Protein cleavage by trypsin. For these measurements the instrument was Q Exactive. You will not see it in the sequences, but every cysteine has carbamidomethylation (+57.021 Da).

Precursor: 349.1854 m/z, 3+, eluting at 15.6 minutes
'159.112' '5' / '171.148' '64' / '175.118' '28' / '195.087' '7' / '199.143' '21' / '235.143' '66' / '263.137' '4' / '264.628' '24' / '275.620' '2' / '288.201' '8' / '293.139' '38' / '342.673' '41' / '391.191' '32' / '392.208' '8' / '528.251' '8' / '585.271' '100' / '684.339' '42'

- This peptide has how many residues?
  9 residues in total.

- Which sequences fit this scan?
  YVVVGHSER, confident, 99%

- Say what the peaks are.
  internal-VV-CO 171.148, y1 175.118, internal-GH 195.087, internal-VV 199.143, a2 235.143, b2 263.137, y4(2+) 264.628, y5(2+) 293.139, y6(2+) 342.673, y3 391.191, y7(2+) 392.208, y4 528.251, y5 585.271, y6 684.339

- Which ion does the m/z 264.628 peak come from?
  The ion observed at m/z 264.628 is y4(2+). It represents the last 4 residues (HSER), charge 2+.

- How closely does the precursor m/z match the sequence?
  Against the calculated m/z of 349.1857, the error is -0.8 ppm.

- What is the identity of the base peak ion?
  The annotation at m/z 585.271 is y5, which stands for the last 5 residues (GHSER), charge 1+.

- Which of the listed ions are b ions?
  b2.